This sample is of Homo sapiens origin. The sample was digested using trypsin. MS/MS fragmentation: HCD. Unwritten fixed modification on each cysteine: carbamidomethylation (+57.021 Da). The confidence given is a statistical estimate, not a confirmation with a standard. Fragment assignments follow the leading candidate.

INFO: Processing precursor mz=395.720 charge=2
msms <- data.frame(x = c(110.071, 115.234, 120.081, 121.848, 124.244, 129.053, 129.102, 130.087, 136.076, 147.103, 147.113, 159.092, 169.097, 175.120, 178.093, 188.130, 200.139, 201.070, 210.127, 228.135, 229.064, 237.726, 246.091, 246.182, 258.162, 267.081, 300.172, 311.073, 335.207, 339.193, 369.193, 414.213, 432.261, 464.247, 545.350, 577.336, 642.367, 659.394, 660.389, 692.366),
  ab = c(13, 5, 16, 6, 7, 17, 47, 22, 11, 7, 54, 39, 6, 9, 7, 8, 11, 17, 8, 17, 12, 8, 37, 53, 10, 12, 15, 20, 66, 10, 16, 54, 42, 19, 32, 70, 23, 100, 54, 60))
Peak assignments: 147.113 y1; 246.182 y2; 432.261 y3; 545.350 y4; 659.394 y5; 246.091 b2; 129.102 y1-H2O; 130.087 y1-NH3; 642.367 y5-NH3; 229.064 b2-NH3; 414.213 int NLW; 159.092 imm W
Candidate: MNLWVK
Match confidence: 0.99
Could also be: none in contention
Mods: none
Theoretical neutral mass: 789.4207 Da